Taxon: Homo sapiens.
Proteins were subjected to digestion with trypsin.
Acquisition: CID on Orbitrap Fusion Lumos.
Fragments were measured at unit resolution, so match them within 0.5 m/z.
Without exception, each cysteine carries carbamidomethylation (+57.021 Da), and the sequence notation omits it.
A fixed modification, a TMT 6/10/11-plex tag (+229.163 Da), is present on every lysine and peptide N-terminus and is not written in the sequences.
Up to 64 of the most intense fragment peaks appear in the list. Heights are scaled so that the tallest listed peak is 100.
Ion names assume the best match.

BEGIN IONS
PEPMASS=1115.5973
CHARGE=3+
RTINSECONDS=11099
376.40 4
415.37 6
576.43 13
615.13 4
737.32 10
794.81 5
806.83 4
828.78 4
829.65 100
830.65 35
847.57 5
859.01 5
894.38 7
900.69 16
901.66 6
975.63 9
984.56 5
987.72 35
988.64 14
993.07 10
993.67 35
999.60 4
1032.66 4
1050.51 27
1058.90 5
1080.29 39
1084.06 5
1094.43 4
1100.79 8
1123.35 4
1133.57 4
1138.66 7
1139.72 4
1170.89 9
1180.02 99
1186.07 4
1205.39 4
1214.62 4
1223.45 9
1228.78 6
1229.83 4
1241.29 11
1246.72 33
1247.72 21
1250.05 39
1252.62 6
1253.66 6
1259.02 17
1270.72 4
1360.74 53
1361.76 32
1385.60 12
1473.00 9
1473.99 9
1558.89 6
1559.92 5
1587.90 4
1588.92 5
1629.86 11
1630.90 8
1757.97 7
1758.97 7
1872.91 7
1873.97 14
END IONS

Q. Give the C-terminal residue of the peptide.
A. K, lysine.

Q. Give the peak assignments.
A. 376.40 = y1; 415.37 = y6^2+; 576.43 = y3; 615.13 = y10^2+; 737.32 = y12^2+; 829.65 = y6; 830.65 = y6 M+1; 847.57 = b7; 900.69 = y7; 901.66 = y7 M+1; 975.63 = b8; 987.72 = y8; 988.64 = y8 M+1; 993.07 = y17^2+; 1032.66 = b9; 1050.51 = y18^2+ or b19-H2O^2+; 1100.79 = y9; 1123.35 = b20^2+; 1133.57 = b10; 1170.89 = b21-H2O^2+; 1180.02 = b21^2+; 1223.45 = b22^2+; 1228.78 = y10; 1229.83 = y10 M+1; 1246.72 = b11; 1247.72 = b11 M+1; 1250.05 = y22^2+; 1259.02 = b23^2+; 1360.74 = b12; 1361.76 = b12 M+1; 1385.60 = b26^2+; 1473.00 = y12; 1473.99 = y12 M+1; 1558.89 = b14; 1559.92 = b14 M+1; 1587.90 = y13; 1588.92 = y13 M+1; 1629.86 = b15; 1630.90 = b15 M+1; 1757.97 = b16; 1758.97 = b16 M+1; 1872.91 = b17

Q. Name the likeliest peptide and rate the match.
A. GSVSASEQGTLNPTAQDPFQLSAPGVSLK (near certain)

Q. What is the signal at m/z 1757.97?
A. The ion at m/z 1757.97 is b16, corresponding to the first 16 residues (GSVSASEQGTLNPTAQ), charge 1+.

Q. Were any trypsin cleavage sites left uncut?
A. The peptide contains none.

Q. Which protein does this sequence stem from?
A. ATP-dependent DNA helicase Q5 (RECQL5, O94762), residues 885 to 913.